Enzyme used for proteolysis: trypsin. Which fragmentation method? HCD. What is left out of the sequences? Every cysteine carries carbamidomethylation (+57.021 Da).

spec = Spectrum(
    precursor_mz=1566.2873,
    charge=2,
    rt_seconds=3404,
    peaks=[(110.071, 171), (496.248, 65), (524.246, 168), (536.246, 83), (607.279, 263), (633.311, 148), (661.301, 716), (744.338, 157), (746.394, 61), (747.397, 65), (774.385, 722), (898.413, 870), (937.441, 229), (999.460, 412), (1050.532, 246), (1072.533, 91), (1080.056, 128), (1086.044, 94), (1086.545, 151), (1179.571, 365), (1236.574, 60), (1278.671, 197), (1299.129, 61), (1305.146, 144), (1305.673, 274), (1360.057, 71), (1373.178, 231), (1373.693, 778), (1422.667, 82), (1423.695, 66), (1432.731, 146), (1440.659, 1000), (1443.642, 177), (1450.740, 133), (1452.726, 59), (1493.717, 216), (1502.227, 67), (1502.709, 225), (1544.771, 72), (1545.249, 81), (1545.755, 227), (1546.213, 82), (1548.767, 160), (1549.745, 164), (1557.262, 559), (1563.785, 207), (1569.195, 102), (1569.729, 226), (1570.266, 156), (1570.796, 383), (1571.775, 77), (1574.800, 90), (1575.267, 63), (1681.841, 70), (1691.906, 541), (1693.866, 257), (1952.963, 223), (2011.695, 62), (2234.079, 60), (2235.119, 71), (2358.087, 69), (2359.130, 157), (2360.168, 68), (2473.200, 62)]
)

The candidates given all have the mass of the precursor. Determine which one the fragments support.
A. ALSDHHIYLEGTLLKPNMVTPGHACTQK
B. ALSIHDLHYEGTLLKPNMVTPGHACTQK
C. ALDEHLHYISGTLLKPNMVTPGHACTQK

Choose A, ALSDHHIYLEGTLLKPNMVTPGHACTQK. The counts of b and y ions that match are 16 for A, 11 for B and 10 for C.

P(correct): 0.99
Peaks accounted for: y4 at 536.246, y5 at 607.279, y6 at 744.338, y8 at 898.413, y9 at 999.460, y13 at 1440.659, y15 at 1681.841, y18 at 1952.963, y24(2+) at 1373.178, b5 at 524.246, b6 at 661.301, b7 at 774.385, b8 at 937.441, b9 at 1050.532, b10 at 1179.571, b11 at 1236.574, b13 at 1450.740, b14 at 1563.785, b15 at 1691.906, y13-H2O at 1422.667, b13-H2O at 1432.731, a5 at 496.248, a7 at 746.394, precursor-H2O(2+) at 1557.262, immonium H at 110.071